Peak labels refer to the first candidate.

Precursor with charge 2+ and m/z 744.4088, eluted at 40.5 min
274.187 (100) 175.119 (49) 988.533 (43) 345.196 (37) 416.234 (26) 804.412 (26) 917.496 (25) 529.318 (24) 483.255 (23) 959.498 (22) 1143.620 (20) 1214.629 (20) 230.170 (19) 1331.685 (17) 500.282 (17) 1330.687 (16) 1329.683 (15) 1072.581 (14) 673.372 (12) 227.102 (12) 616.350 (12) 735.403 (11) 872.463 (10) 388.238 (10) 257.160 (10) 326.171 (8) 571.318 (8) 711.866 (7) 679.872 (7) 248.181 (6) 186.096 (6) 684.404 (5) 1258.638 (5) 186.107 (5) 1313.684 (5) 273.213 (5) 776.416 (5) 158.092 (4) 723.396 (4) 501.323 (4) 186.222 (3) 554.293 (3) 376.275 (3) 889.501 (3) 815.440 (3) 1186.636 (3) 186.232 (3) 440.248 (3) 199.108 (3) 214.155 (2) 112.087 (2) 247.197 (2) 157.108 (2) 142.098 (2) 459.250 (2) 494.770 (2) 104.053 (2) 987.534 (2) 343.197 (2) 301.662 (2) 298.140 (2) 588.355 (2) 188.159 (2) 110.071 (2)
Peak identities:
- 175.119: y1 +R
- 274.187: y2 +V
- 500.282: y4 +PE
- 571.318: y5 +A
- 684.404: y6 +L
- 815.440: y7 +M
- 872.463: y8 +G
- 959.498: y9 +S
- 1072.581: y10 +L
- 1143.620: y11 +A
- 345.196: b1 +(tmt)-D
- 416.234: b2 +A
- 529.318: b3 +L
- 616.350: b4 +S
- 673.372: b5 +G
- 804.412: b6 +M
- 917.496: b7 +L
- 988.533: b8 +A
- 1214.629: b10 +PE
- 157.108: y1-H2O
- 158.092: y1-NH3
- 257.160: y2-NH3
- 483.255: y4-NH3
- 554.293: y5-NH3
- 388.238: a2
- 501.323: a3
- 588.355: a4
- 776.416: a6
- 889.501: a7
- 1186.636: a10
- 735.403: precursor-H2O^2
- 199.108: internal-PE-CO
- 227.102: internal-PE
- 298.140: internal-APE
- 326.171: internal-PEV
- 104.053: immonium M
- 112.087: immonium R-NH3
- 230.170: cleaved tag
Call: (tmt)-DALSGMLAPEVR
Match confidence: secure
Formula: C61[13C]4H111N16[15N]O20S
Precursor mass error: +0.9 ppm
Share of listed intensity explained: 82%
From protein: Translation initiation factor IF-2 (infB, A0A6P1ZGM7)
Taxon: Oceanidesulfovibrio marinus
Precursor neutral mass: 1486.803 Da

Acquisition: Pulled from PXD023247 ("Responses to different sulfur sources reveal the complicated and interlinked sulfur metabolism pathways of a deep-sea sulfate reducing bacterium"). This sample is of Oceanidesulfovibrio marinus origin. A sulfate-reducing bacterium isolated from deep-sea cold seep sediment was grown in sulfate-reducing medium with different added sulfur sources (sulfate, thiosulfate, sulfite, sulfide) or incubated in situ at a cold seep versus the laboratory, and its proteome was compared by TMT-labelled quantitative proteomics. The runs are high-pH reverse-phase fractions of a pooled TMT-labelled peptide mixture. Recorded for this sample: run type: fraction series; strain: CS1; material: cells. The digest was prepared with trypsin. MS/MS on Q Exactive Plus, fragmentation by HCD.